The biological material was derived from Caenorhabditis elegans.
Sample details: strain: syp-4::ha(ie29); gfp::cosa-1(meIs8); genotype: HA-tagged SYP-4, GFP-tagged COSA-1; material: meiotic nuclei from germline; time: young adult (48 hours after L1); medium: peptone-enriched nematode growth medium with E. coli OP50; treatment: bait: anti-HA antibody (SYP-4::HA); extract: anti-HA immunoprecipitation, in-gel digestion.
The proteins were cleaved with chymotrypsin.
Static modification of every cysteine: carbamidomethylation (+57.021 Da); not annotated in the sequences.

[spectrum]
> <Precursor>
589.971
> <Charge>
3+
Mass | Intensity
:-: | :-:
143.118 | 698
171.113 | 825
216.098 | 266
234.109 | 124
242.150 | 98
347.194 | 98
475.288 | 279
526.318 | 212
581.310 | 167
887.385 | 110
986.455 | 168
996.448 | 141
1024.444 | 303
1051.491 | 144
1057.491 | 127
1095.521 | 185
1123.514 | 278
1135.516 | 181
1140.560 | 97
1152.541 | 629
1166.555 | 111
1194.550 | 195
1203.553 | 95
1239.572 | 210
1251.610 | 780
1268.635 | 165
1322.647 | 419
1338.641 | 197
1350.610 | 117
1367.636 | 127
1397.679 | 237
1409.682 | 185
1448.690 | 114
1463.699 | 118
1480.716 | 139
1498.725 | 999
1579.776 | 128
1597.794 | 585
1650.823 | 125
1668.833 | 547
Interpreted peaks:
a2	143.12
b2	171.11
int(SQ)	216.10
y2-18	242.15
y3	347.19
y4	475.29
y10-17	1251.61
y10	1268.64
y11	1397.68
y12-18	1480.72
y12	1498.73
y13-18	1579.78
y13	1597.79
y14-18	1650.82
y14	1668.83
Peptide call: VAVTEQERENHKSQL, high, 99%
PTMs: none; Elemental formula: C73H122N24O27; Backbone bonds with an ion: 7 of 14; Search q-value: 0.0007; Protein's organism: Caenorhabditis elegans; Residues the ladder does not order: Q6-H11, S13-L15